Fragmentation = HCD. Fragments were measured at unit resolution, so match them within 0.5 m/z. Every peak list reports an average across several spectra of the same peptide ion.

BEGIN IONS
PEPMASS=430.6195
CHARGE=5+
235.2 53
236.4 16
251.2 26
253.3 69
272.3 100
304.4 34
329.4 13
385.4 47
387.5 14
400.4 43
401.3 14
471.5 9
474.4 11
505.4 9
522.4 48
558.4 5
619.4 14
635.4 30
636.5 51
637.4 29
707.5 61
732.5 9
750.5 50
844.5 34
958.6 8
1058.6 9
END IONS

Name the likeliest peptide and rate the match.
LRSDYDFGHTLHANHLPR (confidence 0.99)

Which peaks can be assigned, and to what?
y(2) (272.3) | b(2)-NH3 (253.3) | y(6) (707.5) | y(5) (636.5) | b(6) (750.5) | y(4) (522.4) | y(3) (385.4) | y(7) (844.5) | b(5) (635.4) | y(5)-NH3 (619.4) | a(3) (329.4) | y(4)-NH3 or b(13)^3+ (505.4) | y(9) (1058.6) | b(6)-H2O (732.5)

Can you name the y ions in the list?
y2, y3, y4, y5, y6, y7 and y9.

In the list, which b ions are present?
b5 and b6.

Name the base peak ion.
That peak, m/z 272.3, is y(2): the last 2 residues (PR), charge 1+.

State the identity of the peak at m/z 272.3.
The signal at m/z 272.3 corresponds to y(2), namely the last 2 residues (PR), charge 1+.